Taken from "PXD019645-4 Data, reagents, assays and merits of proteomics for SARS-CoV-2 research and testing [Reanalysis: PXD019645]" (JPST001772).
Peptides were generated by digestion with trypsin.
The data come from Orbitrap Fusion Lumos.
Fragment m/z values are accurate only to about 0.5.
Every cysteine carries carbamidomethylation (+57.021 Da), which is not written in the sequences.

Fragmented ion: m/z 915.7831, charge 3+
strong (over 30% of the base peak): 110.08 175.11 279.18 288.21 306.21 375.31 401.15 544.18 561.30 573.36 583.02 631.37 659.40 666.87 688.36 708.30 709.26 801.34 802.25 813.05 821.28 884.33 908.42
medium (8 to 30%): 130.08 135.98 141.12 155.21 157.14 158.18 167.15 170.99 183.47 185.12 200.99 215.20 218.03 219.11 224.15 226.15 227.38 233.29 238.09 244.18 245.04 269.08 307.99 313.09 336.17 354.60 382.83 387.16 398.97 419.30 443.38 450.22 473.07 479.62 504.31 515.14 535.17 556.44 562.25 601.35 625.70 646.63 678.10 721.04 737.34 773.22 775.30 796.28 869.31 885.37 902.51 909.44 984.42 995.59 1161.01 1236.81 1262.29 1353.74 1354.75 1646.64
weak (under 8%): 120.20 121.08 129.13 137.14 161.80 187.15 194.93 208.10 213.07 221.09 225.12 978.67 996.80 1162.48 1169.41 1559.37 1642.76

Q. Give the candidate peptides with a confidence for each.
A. {"AFSTHSGITVYDLPSSSSSLFGESLR": "very high"}

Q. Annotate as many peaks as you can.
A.
y1	175.11
y2	288.21
y3	375.31
y4	504.31
y5	561.30
y6	708.30
y7	821.28
y8	908.42
y9	995.59
y11	1169.41
y13	1353.74
b2	219.11
b3	306.21
b5	544.18
b6	631.37
b7	688.36
b8	801.34
b8(2+)	401.15
b9	902.51
b11(2+)	583.02
y1-H2O	157.14
y9-NH3	978.67
b9-H2O	884.33
immonium H	110.08
immonium F	120.20
immonium Y	135.98
b8 M+1	802.25
b9-H2O M+1	885.37
y13 M+1	1354.75